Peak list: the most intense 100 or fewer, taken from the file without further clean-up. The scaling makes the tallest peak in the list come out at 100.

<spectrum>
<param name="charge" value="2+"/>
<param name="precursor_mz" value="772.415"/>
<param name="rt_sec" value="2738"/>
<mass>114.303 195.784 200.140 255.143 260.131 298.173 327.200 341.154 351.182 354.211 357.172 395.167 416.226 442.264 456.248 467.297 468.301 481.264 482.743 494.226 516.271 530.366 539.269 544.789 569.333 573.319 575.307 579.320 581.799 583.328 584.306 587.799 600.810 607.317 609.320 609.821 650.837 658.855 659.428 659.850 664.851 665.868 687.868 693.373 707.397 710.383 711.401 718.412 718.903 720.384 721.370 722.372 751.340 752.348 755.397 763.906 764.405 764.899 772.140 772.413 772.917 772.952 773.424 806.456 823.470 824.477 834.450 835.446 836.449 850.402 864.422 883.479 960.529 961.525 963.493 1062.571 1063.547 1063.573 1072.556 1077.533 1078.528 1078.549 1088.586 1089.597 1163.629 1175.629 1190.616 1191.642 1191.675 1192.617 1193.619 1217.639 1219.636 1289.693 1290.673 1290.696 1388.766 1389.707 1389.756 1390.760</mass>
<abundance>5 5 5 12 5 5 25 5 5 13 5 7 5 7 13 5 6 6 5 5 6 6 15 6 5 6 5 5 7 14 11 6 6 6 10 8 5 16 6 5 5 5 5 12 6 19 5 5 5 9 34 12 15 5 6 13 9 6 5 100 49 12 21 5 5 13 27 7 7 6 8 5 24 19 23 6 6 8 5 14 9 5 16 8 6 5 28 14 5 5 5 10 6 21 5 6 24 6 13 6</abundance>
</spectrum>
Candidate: NLVEQHIQDIVVH [99%]
PTMs: none
Chemical formula: C68H110N20O21
Monoisotopic mass: 1542.8154 Da
Matched intensity: 62%
Measured neutral mass: 1542.815 Da
Peak annotations:
772.413,precursor(2+)
772.917,precursor(2+) iso1
721.370,b6
1190.616,b10
834.450,b7
327.200,b3
960.529,y8
1388.766,b12
773.424,precursor(2+) iso2
1289.693,b11
961.525,y8 iso1
710.383,y6
658.855,y11(2+)
1088.586,y9
539.269,b9(2+)
1077.533,b9
456.248,b4
763.906,precursor-NH3(2+)
354.211,y3
255.143,y2
693.373,y6-NH3
722.372,b6 iso1
584.306,b5
1217.639,y10
609.320,y10(2+)
764.405,precursor-NH3(2+) iso1
1078.528,b9 iso1
609.821,y10(2+) iso1
1089.597,y9 iso1
395.167,internal EQH
835.446,b7 iso1
836.449,b7 iso2
1290.696,b11 iso1
544.789,y9(2+)
600.810,y10-NH3(2+)
823.470,y7
806.456,y7-NH3
467.297,y4
200.140,a2

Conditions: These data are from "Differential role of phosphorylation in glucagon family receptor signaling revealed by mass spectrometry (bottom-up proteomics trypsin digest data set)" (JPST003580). Derived from Homo sapiens. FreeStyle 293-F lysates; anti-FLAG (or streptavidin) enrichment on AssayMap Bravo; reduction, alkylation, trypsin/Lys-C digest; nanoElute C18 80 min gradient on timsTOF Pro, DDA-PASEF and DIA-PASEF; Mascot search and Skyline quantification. Experimental condition: strain: FreeStyle 293-F; material: cells; treatment: glucagon (1-29); dose: 1 µM; time: 10 min. Enzymatic digestion was performed using trypsin.